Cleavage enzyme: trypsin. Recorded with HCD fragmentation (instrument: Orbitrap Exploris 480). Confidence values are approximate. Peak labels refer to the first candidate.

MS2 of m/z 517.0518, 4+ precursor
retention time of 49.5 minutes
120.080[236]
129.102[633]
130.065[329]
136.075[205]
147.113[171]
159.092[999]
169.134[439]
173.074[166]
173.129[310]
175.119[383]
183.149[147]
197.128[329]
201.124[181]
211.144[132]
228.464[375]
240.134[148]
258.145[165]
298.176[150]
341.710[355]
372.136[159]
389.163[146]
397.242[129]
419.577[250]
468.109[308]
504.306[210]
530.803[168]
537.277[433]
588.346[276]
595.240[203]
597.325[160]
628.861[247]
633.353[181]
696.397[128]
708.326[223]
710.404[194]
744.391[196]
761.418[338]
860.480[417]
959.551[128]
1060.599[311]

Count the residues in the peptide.
Residues: 18.

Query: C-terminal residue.
Lysine, written K.

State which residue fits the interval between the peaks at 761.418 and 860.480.
Gap: 99.062 | Match: valine (V) | Residue mass: 99.068

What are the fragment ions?
y1 +K 147.113, y4 +TQK 504.306, y5 +E 633.353, y6 +Q 761.418, y7 +V 860.480, y8 +V 959.551, y9 +T 1060.599, y9++ 530.803, y11++ +PV 628.861, y11+++ 419.577, b2 +VP 197.128, b6 696.397, y1-H2O 129.102, y6-NH3 744.391, a2 169.134, int(PVT) 298.176, int(PVTV) 397.242, int(PLEKE) 597.325, int(PLEKEI) 710.404

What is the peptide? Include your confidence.
- VPLEKEIPVTVVQETQKK | almost certain